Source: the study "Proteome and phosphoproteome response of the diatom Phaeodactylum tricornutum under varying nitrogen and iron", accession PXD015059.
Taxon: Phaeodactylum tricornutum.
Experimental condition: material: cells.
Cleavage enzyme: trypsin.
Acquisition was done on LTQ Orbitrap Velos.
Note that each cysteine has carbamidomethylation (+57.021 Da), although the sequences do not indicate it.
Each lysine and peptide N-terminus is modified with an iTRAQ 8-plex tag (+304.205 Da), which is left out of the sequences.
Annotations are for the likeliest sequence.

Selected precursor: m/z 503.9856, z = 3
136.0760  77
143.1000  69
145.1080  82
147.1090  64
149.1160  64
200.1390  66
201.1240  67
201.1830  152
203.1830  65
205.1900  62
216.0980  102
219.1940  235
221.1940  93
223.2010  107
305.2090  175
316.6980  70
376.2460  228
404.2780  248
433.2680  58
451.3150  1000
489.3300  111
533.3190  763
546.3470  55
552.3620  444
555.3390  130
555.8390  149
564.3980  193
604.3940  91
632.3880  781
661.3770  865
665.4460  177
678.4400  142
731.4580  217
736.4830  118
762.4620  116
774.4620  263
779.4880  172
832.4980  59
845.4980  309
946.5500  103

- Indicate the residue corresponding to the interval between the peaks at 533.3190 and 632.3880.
  Here the gap is 99.0690, a match for valine (V) with its residue mass of 99.0684.

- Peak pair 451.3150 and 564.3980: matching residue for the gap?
  The gap amounts to 113.0830; the matching residue is leucine or isoleucine (L/I) at residue mass 113.0841.

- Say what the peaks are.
  y(1)+ 451.3150, y(2)+ 564.3980, y(3)+ 678.4400, y(4)+ 779.4880, b(1)+ 404.2780, b(2)+ 533.3190, b(3)+ 632.3880, b(4)+ 731.4580, b(5)+ 832.4980, b(6)+ 946.5500, y(4)-NH3+ 762.4620, a(3)+ 604.3940, int(VT) 201.1240, int(TN) 216.0980, whole tag 305.2090

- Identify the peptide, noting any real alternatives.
  VEVVTNLK [99%]

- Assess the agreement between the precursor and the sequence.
  Theoretical m/z 503.9869; mass error -2.5 ppm.

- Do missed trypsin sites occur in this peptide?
  Missed sites: 0.